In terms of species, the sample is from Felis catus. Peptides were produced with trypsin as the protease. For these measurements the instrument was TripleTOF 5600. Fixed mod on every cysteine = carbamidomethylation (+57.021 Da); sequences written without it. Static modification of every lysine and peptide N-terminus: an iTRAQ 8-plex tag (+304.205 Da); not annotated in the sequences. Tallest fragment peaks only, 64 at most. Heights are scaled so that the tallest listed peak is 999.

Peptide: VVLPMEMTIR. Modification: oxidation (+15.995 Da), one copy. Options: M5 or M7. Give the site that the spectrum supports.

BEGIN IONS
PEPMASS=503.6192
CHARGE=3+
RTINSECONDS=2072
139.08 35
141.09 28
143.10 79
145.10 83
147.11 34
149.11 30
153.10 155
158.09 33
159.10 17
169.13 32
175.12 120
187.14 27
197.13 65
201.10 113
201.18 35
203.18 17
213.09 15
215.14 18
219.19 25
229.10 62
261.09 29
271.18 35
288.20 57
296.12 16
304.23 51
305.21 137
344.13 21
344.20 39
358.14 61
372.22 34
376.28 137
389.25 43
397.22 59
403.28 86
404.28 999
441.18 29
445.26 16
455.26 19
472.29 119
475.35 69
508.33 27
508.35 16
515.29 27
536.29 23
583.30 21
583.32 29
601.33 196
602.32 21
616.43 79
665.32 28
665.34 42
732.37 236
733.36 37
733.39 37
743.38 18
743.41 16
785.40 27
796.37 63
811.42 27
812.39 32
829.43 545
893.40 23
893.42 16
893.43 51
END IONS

Take y4 at 536.29 and y5 at 665.34: this evidence fits M7 and not M5. It is on M7, making the peptide VVLPMEM[Oxidation]TIR.

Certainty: 98%
Peak identities: [(404.28, "b1"), (829.43, "y7-CH4SO"), (732.37, "y6-CH4SO"), (601.33, "y5-CH4SO"), (376.28, "a1"), (175.12, "y1"), (472.29, "y4-CH4SO"), (616.43, "b3"), (475.35, "a2"), (796.37, "y6"), (358.14, "internal-PME"), (288.20, "y2"), (389.25, "y3"), (665.34, "y5"), (271.18, "y2-NH3"), (372.22, "y3-NH3"), (158.09, "y1-NH3"), (536.29, "y4"), (893.42, "y7")]